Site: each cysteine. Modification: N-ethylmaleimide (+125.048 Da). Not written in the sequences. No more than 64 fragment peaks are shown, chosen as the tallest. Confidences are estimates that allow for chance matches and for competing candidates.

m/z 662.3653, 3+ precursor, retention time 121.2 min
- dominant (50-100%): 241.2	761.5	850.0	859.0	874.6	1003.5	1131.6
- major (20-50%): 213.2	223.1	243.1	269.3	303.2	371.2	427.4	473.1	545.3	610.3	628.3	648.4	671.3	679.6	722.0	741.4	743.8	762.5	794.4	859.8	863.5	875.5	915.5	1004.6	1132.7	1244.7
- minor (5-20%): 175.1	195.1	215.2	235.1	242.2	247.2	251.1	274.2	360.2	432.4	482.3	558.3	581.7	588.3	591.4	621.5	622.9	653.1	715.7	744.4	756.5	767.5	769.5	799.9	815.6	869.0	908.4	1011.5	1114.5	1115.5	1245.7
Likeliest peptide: [Acetyl]-LLETELLQEISEIEKR [0.80]
Observed mass: 1984.074 Da
Ion assignments:
y(1)	175.1
a(2)	241.2
b(2)-H2O	251.1
b(2)	269.3
y(2)	303.2
y(3)	432.4
y(4)	545.3
b(5)-H2O	610.3
y(10)^2	622.9
b(5)	628.3
y(11)^2	679.6
b(6)	741.4
y(12)^2	743.8
y(6)	761.5
y(6) 13C	762.5
y(13)^2	794.4
y(14)-H2O^2	850.0
y(14)^2	859.0
y(7)	874.6
y(7) 13C	875.5
y(15)^2	915.5
y(8)	1003.5
y(8) 13C	1004.6
y(9)	1131.6
y(9) 13C	1132.7
y(10)	1244.7
y(10) 13C	1245.7

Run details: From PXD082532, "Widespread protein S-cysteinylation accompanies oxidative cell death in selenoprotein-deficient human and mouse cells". Species in the dataset: Homo sapiens and Mus musculus. Experimental condition: extract: in-gel tryptic digest. Enzymatic digestion was performed using trypsin. Fragment spectra were generated by HCD and measured on Orbitrap Fusion Lumos. Fragments were measured at unit resolution, so match them within 0.5 m/z.